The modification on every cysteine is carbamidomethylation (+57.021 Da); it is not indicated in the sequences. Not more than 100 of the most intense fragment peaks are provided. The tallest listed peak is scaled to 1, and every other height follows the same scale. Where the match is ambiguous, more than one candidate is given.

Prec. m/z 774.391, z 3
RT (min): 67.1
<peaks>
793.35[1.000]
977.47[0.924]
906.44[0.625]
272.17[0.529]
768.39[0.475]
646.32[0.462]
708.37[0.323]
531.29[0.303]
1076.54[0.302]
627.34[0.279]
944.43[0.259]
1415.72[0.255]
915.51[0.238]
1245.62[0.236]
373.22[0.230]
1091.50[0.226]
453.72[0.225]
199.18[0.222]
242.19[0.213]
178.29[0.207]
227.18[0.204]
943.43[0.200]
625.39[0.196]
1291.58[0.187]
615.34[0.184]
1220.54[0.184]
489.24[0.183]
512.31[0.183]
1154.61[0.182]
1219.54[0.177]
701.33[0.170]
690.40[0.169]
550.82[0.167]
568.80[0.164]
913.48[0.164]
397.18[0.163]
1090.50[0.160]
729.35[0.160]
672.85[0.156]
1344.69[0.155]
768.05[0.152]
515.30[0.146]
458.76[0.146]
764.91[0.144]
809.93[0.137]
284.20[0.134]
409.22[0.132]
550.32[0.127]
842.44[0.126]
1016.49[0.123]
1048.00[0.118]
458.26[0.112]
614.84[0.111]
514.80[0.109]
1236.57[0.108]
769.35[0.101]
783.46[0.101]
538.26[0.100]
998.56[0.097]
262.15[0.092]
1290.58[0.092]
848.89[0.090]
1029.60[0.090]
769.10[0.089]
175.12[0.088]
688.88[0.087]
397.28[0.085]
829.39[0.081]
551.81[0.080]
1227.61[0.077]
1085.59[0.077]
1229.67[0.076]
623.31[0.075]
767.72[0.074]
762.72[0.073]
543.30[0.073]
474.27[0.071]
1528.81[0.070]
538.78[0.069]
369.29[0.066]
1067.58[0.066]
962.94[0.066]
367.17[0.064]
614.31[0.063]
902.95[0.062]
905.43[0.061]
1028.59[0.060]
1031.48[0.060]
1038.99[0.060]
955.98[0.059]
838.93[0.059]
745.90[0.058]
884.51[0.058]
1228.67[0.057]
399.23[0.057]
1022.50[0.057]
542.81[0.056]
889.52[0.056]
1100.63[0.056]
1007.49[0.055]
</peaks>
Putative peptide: IIGIDLGTTNSCVAIM(ox)DGTTPR
Est. probability: 99%
Chemical formula: C96H165N27O35S2
Calculated mass: 2320.1403 Da
Matched intensity: 57%
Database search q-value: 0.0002
From protein: Chaperone protein DnaK (dnaK, P0A6Z0)
Position in protein: 4-25
Species: Escherichia coli
Precursor neutral mass: 2320.151 Da
Order not shown by the fragments: G7-T8
Peak annotations: y(7) (793.35) | y(9) (977.47) | y(8) (906.44) | y(2) (272.17) | p-H2O+++ (768.39) | y(6) (646.32) | y(5) (531.29) | y(10) (1076.54) | b(14) (1415.72) | b(12) (1245.62) | y(3) (373.22) | y(8)++ (453.72) | a(2) (199.18) | b(2) (227.18) | b(6) (625.39) | y(11)-NH3 13C (1220.54) | y(9)++ (489.24) | b(5) (512.31) | y(11)-NH3 (1219.54) | y(9)-CH4SO (913.48) | y(7)++ (397.18) | y(7)-CH4SO (729.35) | b(13) (1344.69) | b(3) (284.20) | y(8)-CH4SO (842.44) | y(20)++ (1048.00) | y(11) (1236.57) | b(8) (783.46) | b(10) (998.56) | y(16)++ (848.89) | y(1) (175.12) | b(4) (397.28) | b(12)-H2O (1227.61) | b(11) (1085.59) | y(4) (474.27) | b(15) (1528.81) | y(10)++ (538.78) | a(4) (369.29) | b(11)-H2O (1067.58) | y(18)++ (962.94) | y(17)++ (905.43) | y(20)-H2O++ (1038.99) | b(9) (884.51) | internal-IGID (399.23)

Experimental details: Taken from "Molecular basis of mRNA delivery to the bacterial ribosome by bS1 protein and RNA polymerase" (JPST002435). Sample: Escherichia coli. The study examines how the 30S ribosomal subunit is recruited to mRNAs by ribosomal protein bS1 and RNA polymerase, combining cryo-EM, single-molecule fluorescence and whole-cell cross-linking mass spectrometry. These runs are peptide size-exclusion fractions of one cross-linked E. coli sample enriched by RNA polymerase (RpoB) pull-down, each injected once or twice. The sample: fraction: peptide SEC fraction 8. The protease here was trypsin. Which instrument and fragmentation? Orbitrap Fusion Lumos and HCD.